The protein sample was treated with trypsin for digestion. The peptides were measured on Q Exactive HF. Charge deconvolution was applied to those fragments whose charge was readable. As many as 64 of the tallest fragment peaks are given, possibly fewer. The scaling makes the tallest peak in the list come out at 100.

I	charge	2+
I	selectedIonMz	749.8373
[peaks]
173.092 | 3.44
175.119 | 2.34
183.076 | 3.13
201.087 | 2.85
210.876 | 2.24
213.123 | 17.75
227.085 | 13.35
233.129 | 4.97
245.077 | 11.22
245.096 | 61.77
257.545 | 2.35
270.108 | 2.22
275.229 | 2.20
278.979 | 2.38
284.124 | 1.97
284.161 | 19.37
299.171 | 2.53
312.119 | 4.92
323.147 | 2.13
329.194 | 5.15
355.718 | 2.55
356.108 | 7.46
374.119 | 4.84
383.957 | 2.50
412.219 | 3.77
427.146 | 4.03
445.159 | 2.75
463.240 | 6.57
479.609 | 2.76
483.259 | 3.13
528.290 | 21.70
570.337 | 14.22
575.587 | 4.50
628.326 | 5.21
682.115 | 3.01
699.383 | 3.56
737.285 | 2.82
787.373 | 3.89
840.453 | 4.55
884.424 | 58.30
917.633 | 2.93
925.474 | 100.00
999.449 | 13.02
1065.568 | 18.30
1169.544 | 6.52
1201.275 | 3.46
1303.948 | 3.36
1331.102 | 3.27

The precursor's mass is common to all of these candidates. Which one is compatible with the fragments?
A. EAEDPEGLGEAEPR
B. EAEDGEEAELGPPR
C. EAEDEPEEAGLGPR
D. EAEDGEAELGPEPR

Answer: C

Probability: 0.99
Fragment assignments:
- y1, 175.119
- y3, 329.194
- y6, 570.337
- y7, 699.383
- y9, 925.474
- y9^2+, 463.240
- y11, 1169.544
- b2, 201.087
- b4, 445.159
- b2-H2O, 183.076
- b3-H2O, 312.119
- b4-H2O, 427.146
- a2, 173.092
- AGLG internal, 299.171
- EDE-H2O internal, 356.108
- EDE internal, 374.119